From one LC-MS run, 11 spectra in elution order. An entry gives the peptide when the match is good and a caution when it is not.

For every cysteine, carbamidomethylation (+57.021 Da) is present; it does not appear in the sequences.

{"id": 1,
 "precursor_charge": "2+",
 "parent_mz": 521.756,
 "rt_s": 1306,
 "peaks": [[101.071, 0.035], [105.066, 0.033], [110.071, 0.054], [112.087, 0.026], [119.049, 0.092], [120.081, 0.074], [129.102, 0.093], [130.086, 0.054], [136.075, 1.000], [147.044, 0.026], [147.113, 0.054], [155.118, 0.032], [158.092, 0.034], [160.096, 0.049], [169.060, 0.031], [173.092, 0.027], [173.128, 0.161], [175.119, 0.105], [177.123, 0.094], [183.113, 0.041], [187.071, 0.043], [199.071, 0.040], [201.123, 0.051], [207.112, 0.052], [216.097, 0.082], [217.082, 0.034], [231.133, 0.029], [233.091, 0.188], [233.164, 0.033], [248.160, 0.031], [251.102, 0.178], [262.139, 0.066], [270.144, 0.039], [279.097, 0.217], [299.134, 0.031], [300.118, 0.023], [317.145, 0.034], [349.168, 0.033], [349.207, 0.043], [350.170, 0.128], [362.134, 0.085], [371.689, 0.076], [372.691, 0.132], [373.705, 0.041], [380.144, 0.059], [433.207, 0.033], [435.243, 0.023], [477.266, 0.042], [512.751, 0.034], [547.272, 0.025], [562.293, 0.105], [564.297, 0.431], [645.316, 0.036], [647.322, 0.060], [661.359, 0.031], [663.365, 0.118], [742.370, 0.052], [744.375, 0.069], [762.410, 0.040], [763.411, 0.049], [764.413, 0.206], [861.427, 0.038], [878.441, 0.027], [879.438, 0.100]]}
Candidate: YDTVSQTAR with an M+2 precursor (confidence 0.95)
Calculated mass: 1039.4934 Da
Matched intensity: 41%
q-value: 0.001
Source protein: Aconitate hydratase, mitochondrial (bma-aco-2.5, A0A0J9Y9D6)
Organism: Brugia malayi
Assignments:
| m/z | ion |
|---|---|
| 101.071 | immonium Q |
| 112.087 | immonium R-NH3 |
| 136.075 | immonium Y |
| 158.092 | y(1)-NH3 |
| 175.119 | y(1) |
| 251.102 | a(2) |
| 279.097 | b(2) |
| 299.134 | internal-SQT-H2O |
| 317.145 | internal-SQT |
| 362.134 | b(3)-H2O |
| 380.144 | b(3) |
| 562.293 | y(5) |
| 661.359 | y(6) |
| 762.410 | y(7) |
| 763.411 | y(7) M+1 |
| 764.413 | y(7) M+2 |

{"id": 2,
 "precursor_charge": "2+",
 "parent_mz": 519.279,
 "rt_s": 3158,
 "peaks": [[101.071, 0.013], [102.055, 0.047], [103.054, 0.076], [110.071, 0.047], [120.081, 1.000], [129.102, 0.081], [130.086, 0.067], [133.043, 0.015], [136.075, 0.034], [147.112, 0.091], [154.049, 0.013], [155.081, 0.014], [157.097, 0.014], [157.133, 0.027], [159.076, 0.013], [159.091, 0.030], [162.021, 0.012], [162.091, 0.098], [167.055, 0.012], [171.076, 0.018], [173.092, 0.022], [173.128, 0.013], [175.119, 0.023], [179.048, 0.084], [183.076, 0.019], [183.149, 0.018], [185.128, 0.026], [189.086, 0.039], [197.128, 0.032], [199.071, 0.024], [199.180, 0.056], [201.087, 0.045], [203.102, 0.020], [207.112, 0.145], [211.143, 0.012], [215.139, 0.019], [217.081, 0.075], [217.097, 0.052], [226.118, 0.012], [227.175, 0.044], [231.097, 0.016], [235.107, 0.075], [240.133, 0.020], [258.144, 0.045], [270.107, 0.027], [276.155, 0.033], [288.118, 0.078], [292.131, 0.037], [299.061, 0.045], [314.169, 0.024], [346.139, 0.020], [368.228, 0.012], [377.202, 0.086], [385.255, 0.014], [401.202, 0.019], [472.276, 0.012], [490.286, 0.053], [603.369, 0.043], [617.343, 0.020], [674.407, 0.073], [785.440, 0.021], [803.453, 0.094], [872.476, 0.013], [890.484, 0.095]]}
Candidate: FSEALLTEK (confidence 0.99)
Calculated mass: 1036.5441 Da
Matched intensity: 79%
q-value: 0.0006
Assignments:
| m/z | ion |
|---|---|
| 102.055 | immonium E |
| 120.081 | immonium F |
| 129.102 | y(1)-H2O |
| 130.086 | y(1)-NH3 |
| 147.112 | y(1) |
| 157.133 | internal-AL-CO |
| 173.092 | internal-EA-CO |
| 183.076 | internal-EA-H2O |
| 185.128 | internal-AL |
| 189.086 | internal-SE-CO |
| 197.128 | internal-LT-H2O |
| 199.071 | internal-SE-H2O |
| 199.180 | internal-LL-CO |
| 201.087 | internal-EA |
| 203.102 | internal-TE-CO |
| 207.112 | a(2) |
| 215.139 | internal-LT |
| 217.081 | internal-SE |
| 217.097 | b(2)-H2O |
| 227.175 | internal-LL |
| 231.097 | internal-TE |
| 235.107 | b(2) |
| 258.144 | y(2)-H2O |
| 270.107 | internal-SEA-H2O |
| 276.155 | y(2) |
| 288.118 | internal-SEA |
| 314.169 | internal-EAL |
| 346.139 | b(3)-H2O |
| 377.202 | y(3) |
| 401.202 | internal-SEAL |
| 472.276 | y(4)-H2O |
| 490.286 | y(4) |
| 603.369 | y(5) |
| 674.407 | y(6) |
| 785.440 | y(7)-H2O |
| 803.453 | y(7) |
| 872.476 | y(8)-H2O |
| 890.484 | y(8) |

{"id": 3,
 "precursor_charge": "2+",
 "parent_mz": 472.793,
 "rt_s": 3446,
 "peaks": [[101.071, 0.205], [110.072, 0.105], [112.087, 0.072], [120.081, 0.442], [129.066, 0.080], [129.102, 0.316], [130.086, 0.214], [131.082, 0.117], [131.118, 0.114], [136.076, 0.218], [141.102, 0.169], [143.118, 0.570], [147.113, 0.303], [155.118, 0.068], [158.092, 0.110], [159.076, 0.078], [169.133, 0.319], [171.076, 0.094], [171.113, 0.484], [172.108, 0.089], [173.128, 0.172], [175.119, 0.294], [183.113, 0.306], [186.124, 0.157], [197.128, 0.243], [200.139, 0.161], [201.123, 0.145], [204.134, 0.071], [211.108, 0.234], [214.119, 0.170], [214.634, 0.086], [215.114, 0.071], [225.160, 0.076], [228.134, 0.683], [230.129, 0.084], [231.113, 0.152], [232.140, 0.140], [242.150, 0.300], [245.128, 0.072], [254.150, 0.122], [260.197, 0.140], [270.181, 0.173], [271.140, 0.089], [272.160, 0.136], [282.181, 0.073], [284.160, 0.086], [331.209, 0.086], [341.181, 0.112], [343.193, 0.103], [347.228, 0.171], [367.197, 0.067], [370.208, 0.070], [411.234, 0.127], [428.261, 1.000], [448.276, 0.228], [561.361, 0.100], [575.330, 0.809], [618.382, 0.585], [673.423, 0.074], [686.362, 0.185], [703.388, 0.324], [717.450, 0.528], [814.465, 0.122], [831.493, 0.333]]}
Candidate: INVGLTSLK (confidence 0.99)
Calculated mass: 943.5702 Da
Matched intensity: 35%
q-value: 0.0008
Source protein: Bm5853 (Bm5853, A0A1I9GDI3)
Organism: Brugia malayi
Assignments:
| m/z | ion |
|---|---|
| 129.102 | y(1)-H2O |
| 130.086 | y(1)-NH3 |
| 147.113 | y(1) |
| 200.139 | a(2) |
| 211.108 | b(2)-NH3 |
| 228.134 | b(2) |
| 254.150 | internal-GLT-H2O |
| 260.197 | y(2) |
| 270.181 | internal-VGL |
| 271.140 | internal-NVG |
| 272.160 | internal-GLT |
| 347.228 | y(3) |
| 367.197 | b(4)-NH3 |
| 448.276 | y(4) |
| 561.361 | y(5) |
| 618.382 | y(6) |
| 717.450 | y(7) |
| 814.465 | y(8)-NH3 |
| 831.493 | y(8) |

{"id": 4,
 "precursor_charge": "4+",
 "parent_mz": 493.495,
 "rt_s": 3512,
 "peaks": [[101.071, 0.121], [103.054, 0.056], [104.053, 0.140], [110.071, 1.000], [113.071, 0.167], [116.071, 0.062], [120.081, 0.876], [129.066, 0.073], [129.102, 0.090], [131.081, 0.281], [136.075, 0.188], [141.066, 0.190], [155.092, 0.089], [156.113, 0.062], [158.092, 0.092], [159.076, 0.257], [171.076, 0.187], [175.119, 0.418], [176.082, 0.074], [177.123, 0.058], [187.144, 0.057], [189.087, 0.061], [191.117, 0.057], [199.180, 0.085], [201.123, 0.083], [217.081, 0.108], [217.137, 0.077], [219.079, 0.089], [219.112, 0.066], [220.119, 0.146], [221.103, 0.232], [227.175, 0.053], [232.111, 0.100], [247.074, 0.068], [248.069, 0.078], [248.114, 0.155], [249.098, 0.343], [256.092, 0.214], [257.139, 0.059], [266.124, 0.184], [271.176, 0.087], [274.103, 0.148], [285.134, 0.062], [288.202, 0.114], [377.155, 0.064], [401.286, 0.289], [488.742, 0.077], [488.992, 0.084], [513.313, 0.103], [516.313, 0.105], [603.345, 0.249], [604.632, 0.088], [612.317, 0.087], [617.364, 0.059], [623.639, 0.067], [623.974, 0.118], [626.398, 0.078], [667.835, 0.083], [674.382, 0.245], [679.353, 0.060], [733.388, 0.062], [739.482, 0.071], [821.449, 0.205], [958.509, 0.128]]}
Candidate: TGTDMIQHQHFASDIIR with an M+1 precursor (confidence 0.99)
Calculated mass: 1968.9476 Da
Matched intensity: 70%
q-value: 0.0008
Source protein: BMA-SPC-1 (Bma-spc-1, A0A0H5S2L4)
Organism: Brugia malayi
Assignments:
| m/z | ion |
|---|---|
| 101.071 | immonium Q |
| 104.053 | immonium M |
| 110.071 | immonium H |
| 120.081 | immonium F |
| 131.081 | a(2) |
| 141.066 | b(2)-H2O |
| 158.092 | y(1)-NH3 |
| 159.076 | b(2) |
| 175.119 | y(1) |
| 189.087 | internal-TD-CO |
| 191.117 | internal-FA-CO |
| 199.180 | internal-II-CO |
| 217.081 | internal-TD |
| 219.079 | internal-DM-CO |
| 219.112 | internal-FA |
| 227.175 | internal-II |
| 247.074 | internal-DM |
| 256.092 | internal-GTD-H2O |
| 257.139 | internal-HF-CO |
| 266.124 | internal-QH |
| 271.176 | y(2)-NH3 |
| 274.103 | internal-GTD |
| 285.134 | internal-HF |
| 288.202 | y(2) |
| 401.286 | y(3) |
| 488.742 | precursor-H2O⁴⁺ |
| 488.992 | precursor-NH3⁴⁺ |
| 516.313 | y(4) |
| 603.345 | y(5) |
| 604.632 | y(15)³⁺ |
| 612.317 | y(10)²⁺ |
| 623.639 | y(16)³⁺ |
| 623.974 | y(16)³⁺ M+1 |
| 667.835 | y(11)-NH3²⁺ |
| 674.382 | y(6) |
| 821.449 | y(7) |
| 958.509 | y(8) |

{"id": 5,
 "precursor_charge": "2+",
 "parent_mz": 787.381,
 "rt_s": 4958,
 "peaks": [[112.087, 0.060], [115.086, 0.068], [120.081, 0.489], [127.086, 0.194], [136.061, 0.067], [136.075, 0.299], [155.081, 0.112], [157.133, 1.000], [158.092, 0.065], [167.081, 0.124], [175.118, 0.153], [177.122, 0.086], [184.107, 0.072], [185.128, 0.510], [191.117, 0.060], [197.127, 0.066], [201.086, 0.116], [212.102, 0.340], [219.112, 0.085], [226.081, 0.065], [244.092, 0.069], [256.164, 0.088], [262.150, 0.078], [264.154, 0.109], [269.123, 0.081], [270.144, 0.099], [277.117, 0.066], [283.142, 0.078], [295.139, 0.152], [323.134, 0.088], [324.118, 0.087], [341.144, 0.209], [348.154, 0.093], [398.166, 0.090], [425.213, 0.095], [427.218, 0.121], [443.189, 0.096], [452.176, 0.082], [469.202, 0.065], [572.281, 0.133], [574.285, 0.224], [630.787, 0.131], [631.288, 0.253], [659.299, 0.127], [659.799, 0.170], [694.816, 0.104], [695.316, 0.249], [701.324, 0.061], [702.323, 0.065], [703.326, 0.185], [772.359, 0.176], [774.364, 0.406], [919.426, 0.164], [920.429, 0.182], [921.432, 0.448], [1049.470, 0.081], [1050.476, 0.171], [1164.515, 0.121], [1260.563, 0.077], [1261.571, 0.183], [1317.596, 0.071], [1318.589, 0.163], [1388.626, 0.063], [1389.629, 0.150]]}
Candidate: AIAGPNEFAEFYSR with an M+2 precursor (confidence 0.75) or AIAGPN[Deamidated]EFAEFYSR with an M+1 precursor (confidence 0.25)
The extra dalton could be deamidation or an isotope peak.
Source protein: Bm13962 (bma-prp-9, A0A0H5S6U1)
Organism: Brugia malayi
Assignments for the leading candidate:
| m/z | ion |
|---|---|
| 112.087 | immonium R-NH3 |
| 120.081 | immonium F |
| 136.075 | immonium Y |
| 157.133 | a(2) |
| 158.092 | y(1)-NH3 |
| 175.118 | y(1) |
| 185.128 | b(2) |
| 256.164 | b(3) |
| 262.150 | y(2) |
| 269.123 | internal-GPN |
| 323.134 | internal-PNE-H2O |
| 341.144 | internal-PNE |
| 348.154 | internal-EFA |
| 398.166 | internal-GPNE |
| 425.213 | y(3) |
| 572.281 | y(4) |
| 701.324 | y(5) |
| 702.323 | y(5) M+1 |
| 703.326 | y(5) M+2 |
| 772.359 | y(6) |
| 919.426 | y(7) |
| 920.429 | y(7) M+1 |
| 921.432 | y(7) M+2 |

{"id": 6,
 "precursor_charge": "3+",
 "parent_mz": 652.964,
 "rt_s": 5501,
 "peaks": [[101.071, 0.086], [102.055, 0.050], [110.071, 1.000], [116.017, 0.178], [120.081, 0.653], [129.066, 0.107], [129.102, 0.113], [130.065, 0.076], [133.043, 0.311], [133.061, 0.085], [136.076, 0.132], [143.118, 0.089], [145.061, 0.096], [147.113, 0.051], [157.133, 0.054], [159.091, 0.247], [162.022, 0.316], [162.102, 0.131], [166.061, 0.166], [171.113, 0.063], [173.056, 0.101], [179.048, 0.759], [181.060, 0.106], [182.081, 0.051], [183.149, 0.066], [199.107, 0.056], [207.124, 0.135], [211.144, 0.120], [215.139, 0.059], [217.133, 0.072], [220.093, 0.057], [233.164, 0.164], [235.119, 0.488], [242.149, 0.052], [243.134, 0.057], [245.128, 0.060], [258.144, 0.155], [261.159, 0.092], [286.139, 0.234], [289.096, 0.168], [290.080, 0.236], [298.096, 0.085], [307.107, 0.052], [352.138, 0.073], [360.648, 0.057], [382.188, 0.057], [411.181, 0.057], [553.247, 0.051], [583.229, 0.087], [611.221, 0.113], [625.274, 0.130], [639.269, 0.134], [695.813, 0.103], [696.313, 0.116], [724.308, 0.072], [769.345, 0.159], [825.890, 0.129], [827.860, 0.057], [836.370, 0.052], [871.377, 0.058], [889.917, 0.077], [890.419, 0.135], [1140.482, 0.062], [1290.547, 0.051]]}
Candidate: DGLFPHPTDCHLFIQC (confidence 0.99)
Calculated mass: 1955.8658 Da
Matched intensity: 71%
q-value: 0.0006
Assignments:
| m/z | ion |
|---|---|
| 101.071 | immonium Q |
| 110.071 | immonium H |
| 120.081 | immonium F |
| 133.043 | immonium C(cam) |
| 143.118 | internal-GL-CO |
| 145.061 | a(2) |
| 171.113 | internal-GL |
| 173.056 | b(2) |
| 179.048 | y(1) |
| 199.107 | internal-PT |
| 207.124 | internal-PH-CO |
| 217.133 | internal-FP-CO |
| 233.164 | internal-LF-CO |
| 235.119 | internal-PH |
| 242.149 | internal-IQ |
| 245.128 | internal-FP |
| 258.144 | a(3) |
| 261.159 | internal-LF |
| 286.139 | b(3) |
| 289.096 | y(2)-H2O |
| 290.080 | y(2)-NH3 |
| 298.096 | internal-CH |
| 307.107 | y(2) |
| 382.188 | internal-FPH |
| 411.181 | internal-CHL |
| 611.221 | internal-PTDCH |
| 639.269 | b(11)²⁺ |
| 695.813 | b(12)²⁺ |
| 696.313 | b(12)²⁺ M+1 |
| 724.308 | internal-PTDCHL |
| 769.345 | b(13)²⁺ |
| 825.890 | b(14)²⁺ |
| 827.860 | y(13)-NH3²⁺ |
| 836.370 | y(13)²⁺ |
| 889.917 | b(15)²⁺ |
| 890.419 | b(15)²⁺ M+1 |
| 1140.482 | b(10) |
| 1290.547 | y(10) |

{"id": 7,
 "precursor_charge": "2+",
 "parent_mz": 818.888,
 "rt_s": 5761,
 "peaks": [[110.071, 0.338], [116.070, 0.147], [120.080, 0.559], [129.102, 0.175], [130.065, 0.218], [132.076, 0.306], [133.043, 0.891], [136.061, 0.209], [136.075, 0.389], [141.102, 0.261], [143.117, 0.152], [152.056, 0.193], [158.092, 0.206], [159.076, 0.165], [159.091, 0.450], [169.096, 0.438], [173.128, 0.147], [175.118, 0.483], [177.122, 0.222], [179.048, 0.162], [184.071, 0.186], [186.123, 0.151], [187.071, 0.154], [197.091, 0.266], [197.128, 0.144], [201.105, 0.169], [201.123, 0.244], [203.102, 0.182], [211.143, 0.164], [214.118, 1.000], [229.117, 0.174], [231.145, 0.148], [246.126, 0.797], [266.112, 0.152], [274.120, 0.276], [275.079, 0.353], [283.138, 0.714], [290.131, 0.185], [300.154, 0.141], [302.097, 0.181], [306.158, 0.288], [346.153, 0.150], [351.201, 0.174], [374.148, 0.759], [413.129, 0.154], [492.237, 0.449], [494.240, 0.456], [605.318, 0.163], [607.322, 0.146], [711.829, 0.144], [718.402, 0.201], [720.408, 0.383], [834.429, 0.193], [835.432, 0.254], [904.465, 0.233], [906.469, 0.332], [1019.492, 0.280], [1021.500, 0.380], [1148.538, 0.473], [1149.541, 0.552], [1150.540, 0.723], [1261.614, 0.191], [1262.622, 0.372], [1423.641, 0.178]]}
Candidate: VNCIEDADLIWMR with an M+2 precursor (confidence 0.99)
Calculated mass: 1633.7592 Da
Matched intensity: 44%
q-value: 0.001
Source protein: BMA-TTLL-12 (Bma-ttll-12, A0A0K0J8I0)
Organism: Brugia malayi
Assignments:
| m/z | ion |
|---|---|
| 133.043 | immonium C(cam) |
| 158.092 | y(1)-NH3 |
| 159.091 | immonium W |
| 175.118 | y(1) |
| 186.123 | a(2) |
| 197.091 | b(2)-NH3 |
| 214.118 | b(2) |
| 300.154 | internal-ADL |
| 302.097 | internal-DAD |
| 306.158 | y(2) |
| 346.153 | a(3) |
| 374.148 | b(3) |
| 492.237 | y(3) |
| 605.318 | y(4) |
| 718.402 | y(5) |
| 904.465 | y(7) |
| 1019.492 | y(8) |
| 1148.538 | y(9) |
| 1149.541 | y(9) M+1 |
| 1150.540 | y(9) M+2 |
| 1261.614 | y(10) |
| 1262.622 | y(10) M+1 |

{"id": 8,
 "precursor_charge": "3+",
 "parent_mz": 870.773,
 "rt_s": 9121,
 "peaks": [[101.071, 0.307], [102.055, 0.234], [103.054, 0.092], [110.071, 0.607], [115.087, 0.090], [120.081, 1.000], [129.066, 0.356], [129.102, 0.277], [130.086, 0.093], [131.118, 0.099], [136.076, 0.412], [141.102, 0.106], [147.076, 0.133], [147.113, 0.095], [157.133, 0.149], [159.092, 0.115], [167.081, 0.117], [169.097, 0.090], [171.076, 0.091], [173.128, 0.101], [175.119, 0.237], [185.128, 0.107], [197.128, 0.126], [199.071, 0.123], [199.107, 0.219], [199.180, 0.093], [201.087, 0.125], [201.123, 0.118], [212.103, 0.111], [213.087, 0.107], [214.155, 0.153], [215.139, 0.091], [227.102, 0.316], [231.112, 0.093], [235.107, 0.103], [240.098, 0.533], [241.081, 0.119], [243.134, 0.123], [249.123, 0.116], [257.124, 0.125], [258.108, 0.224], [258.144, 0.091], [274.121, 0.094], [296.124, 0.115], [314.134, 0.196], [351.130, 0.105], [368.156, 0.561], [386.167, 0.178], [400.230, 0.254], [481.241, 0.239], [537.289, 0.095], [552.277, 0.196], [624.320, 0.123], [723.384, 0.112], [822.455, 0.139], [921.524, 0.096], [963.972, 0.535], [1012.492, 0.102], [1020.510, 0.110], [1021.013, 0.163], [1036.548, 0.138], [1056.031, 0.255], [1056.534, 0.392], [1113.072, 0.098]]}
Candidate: EQQIALPESFAEMVDVVVSHPQR with an M+1 precursor (confidence 0.99)
Calculated mass: 2608.2955 Da
Matched intensity: 67%
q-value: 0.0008
Source protein: Bm3368, isoform a (Bm3368, A0A0J9XWM0)
Organism: Brugia malayi
Assignments:
| m/z | ion |
|---|---|
| 101.071 | immonium Q |
| 102.055 | a(1) |
| 110.071 | immonium H |
| 120.081 | immonium F |
| 157.133 | internal-IA-CO |
| 175.119 | y(1) |
| 185.128 | internal-IA |
| 199.107 | internal-PE-CO |
| 201.087 | internal-AE |
| 227.102 | internal-PE |
| 235.107 | internal-SF |
| 240.098 | b(2)-H2O |
| 241.081 | b(2)-NH3 |
| 257.124 | internal-QQ |
| 258.108 | b(2) |
| 296.124 | internal-PES-H2O |
| 314.134 | internal-PES |
| 368.156 | b(3)-H2O |
| 386.167 | b(3) |
| 400.230 | y(3) |
| 481.241 | b(4)-H2O |
| 537.289 | y(4) |
| 552.277 | b(5)-H2O |
| 624.320 | y(5) |
| 723.384 | y(6) |
| 822.455 | y(7) |
| 921.524 | y(8) |
| 963.972 | y(17)²⁺ |
| 1020.510 | y(18)²⁺ |
| 1021.013 | y(18)²⁺ M+1 |
| 1036.548 | y(9) |
| 1056.031 | y(19)²⁺ |
| 1056.534 | y(19)²⁺ M+1 |

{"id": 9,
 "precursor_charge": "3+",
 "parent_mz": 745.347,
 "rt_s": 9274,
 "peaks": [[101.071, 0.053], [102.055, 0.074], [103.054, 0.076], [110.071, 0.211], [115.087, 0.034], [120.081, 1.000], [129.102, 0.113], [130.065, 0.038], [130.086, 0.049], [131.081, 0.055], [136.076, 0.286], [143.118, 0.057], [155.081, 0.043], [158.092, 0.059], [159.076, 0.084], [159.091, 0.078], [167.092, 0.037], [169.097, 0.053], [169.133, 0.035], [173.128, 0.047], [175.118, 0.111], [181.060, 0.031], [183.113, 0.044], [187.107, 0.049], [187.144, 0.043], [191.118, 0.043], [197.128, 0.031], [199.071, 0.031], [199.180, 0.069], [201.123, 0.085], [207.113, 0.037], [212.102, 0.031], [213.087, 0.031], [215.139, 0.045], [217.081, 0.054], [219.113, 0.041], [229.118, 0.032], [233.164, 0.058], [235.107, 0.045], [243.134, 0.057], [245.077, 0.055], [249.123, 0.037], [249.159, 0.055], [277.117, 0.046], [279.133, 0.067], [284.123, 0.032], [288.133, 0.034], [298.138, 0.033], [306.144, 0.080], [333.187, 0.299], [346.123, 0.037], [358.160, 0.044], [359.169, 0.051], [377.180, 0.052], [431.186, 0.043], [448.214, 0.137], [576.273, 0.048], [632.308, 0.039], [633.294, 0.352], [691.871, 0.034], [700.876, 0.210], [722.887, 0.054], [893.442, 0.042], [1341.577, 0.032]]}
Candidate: SAFAYLEDVTDEFLGQN[Deamidated]GTR (confidence 0.90)
Calculated mass: 2233.0175 Da
Matched intensity: 68%
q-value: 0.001
Assignments:
| m/z | ion |
|---|---|
| 101.071 | immonium Q |
| 102.055 | immonium E |
| 120.081 | immonium F |
| 131.081 | a(2) |
| 136.076 | immonium Y |
| 158.092 | y(1)-NH3 |
| 159.076 | b(2) |
| 173.128 | internal-VT-CO |
| 175.118 | y(1) |
| 183.113 | internal-VT-H2O |
| 191.118 | internal-AF-CO |
| 199.071 | internal-TD-H2O |
| 201.123 | internal-VT |
| 207.113 | internal-AY-CO |
| 215.139 | internal-LE-CO |
| 217.081 | internal-TD |
| 219.113 | internal-AF |
| 235.107 | internal-AY |
| 243.134 | internal-LE |
| 245.077 | internal-ED |
| 249.123 | internal-EF-CO |
| 277.117 | internal-EF |
| 288.133 | b(3)-H2O |
| 306.144 | b(3) |
| 333.187 | y(3) |
| 346.123 | internal-TDE |
| 358.160 | internal-LED |
| 359.169 | b(4)-H2O |
| 377.180 | b(4) |
| 431.186 | y(4)-NH3 |
| 448.214 | y(4) |
| 576.273 | y(5) |
| 633.294 | y(6) |
| 893.442 | y(8) |
| 1341.577 | b(12) |

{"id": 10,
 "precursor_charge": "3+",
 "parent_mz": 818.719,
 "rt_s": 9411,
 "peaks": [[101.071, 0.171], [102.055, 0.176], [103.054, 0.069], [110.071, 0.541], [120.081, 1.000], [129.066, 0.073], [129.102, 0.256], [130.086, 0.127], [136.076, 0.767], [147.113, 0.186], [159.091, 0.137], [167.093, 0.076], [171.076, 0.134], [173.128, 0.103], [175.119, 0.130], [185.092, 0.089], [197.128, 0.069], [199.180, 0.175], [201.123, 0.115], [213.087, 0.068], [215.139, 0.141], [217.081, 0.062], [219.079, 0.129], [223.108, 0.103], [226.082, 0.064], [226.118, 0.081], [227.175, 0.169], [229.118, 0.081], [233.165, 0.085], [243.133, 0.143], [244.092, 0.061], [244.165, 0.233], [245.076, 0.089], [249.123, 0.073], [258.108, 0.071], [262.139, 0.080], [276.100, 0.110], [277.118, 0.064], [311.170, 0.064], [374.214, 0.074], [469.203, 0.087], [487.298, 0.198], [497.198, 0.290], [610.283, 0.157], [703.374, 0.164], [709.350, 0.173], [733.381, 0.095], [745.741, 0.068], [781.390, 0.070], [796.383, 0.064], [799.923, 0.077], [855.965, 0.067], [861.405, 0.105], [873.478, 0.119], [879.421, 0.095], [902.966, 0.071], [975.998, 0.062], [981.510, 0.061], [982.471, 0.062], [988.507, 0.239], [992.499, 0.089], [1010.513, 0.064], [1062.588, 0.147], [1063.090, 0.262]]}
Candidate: TPSDEQLYYLFNSYLDEIDK with an M+1 precursor (confidence 0.50) or QRQTPGKSVSSGGSDEGSQSSYPK (confidence 0.15)
Another sequence also explains some of the peaks.
Assignments for the leading candidate:
| m/z | ion |
|---|---|
| 101.071 | immonium Q |
| 102.055 | immonium E |
| 120.081 | immonium F |
| 129.102 | y(1)-H2O |
| 130.086 | y(1)-NH3 |
| 136.076 | immonium Y |
| 147.113 | y(1) |
| 262.139 | y(2) |
| 982.471 | y(8) |

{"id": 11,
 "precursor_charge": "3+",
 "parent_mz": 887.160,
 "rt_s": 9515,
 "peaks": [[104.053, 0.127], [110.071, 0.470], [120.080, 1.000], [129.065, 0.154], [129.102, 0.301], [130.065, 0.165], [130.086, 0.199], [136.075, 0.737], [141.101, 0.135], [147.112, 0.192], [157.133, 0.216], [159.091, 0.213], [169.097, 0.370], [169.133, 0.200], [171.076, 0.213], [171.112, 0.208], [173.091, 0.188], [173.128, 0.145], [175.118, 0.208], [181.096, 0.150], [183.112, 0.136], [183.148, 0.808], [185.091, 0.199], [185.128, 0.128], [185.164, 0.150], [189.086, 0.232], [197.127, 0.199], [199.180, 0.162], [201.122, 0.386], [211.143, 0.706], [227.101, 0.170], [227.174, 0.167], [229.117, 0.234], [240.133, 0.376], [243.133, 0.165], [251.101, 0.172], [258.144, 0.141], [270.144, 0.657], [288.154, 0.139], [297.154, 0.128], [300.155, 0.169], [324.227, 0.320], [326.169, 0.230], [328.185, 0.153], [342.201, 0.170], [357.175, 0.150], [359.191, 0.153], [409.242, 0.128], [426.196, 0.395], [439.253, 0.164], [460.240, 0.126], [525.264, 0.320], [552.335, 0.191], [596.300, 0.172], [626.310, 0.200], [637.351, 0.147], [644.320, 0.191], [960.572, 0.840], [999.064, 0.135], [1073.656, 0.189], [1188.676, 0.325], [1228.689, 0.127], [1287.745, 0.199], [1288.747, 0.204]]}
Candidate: STVATTTPAAGEVALVDIPILLDYVK with an M+2 precursor (confidence 0.90)
Calculated mass: 2656.4575 Da
Matched intensity: 48%
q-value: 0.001
Source protein: Dynein heavy chain, cytoplasmic (Bma-dhc-1, A0A1P6C721)
Organism: Brugia malayi
Assignments:
| m/z | ion |
|---|---|
| 129.102 | y(1)-H2O |
| 130.086 | y(1)-NH3 |
| 136.075 | immonium Y |
| 147.112 | y(1) |
| 171.076 | b(2)-H2O |
| 189.086 | b(2) |
| 240.133 | internal-PAA |
| 270.144 | b(3)-H2O |
| 288.154 | b(3) |
| 297.154 | internal-PAAG |
| 300.155 | internal-TTP |
| 324.227 | internal-IPI |
| 326.169 | internal-DIP |
| 328.185 | internal-LVD |
| 342.201 | internal-LLD |
| 357.175 | internal-AGEV |
| 359.191 | b(4) |
| 409.242 | y(3) |
| 426.196 | internal-PAAGE |
| 439.253 | internal-DIPI |
| 460.240 | b(5) |
| 525.264 | internal-PAAGEV |
| 552.335 | internal-PILLD |
| 637.351 | y(5) |
| 644.320 | b(7)-H2O |
| 960.572 | y(8) |
| 1073.656 | y(9) |
| 1188.676 | y(10) |
| 1287.745 | y(11) |
| 1288.747 | y(11) M+1 |

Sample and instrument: The sample under study is from Brugia malayi. The sample: material: microfilariae; time: microfilariae; treatment: PNGase F deglycosylation in 18O water; extract: total tryptic peptides (no enrichment). Digestion enzyme: trypsin. Instrument and fragmentation method: Q Exactive, HCD.